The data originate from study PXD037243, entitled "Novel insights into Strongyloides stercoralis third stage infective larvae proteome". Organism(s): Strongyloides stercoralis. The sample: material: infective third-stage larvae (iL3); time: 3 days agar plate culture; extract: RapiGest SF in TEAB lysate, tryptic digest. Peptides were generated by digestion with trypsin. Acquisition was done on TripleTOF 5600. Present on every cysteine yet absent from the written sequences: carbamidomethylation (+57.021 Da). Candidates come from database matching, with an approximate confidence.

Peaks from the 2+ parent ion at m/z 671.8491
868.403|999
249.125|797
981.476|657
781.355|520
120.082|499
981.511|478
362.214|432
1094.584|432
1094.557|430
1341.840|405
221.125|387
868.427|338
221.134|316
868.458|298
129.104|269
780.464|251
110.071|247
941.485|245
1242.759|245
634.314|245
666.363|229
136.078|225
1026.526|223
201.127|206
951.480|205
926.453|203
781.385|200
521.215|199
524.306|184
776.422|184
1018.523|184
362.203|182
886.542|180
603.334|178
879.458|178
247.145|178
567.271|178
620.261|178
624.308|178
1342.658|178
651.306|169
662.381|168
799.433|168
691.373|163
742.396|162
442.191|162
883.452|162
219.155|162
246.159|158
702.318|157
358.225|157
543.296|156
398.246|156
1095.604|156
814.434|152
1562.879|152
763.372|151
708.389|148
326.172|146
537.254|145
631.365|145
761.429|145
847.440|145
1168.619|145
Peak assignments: 120.082 imm(F), 221.125 a2, 246.159 y2, 249.125 b2, 362.203 b3, 521.215 y4, 691.373 b6-H2O, 781.355 y6, 868.403 y7, 981.476 y8, 1094.557 y9
Candidate: TFLISFLCDAR (99%)
Error: +6.4 ppm; Explained intensity: 31%; Cleavages seen: 6 of 10; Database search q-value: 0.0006; Measured neutral mass: 1341.684 Da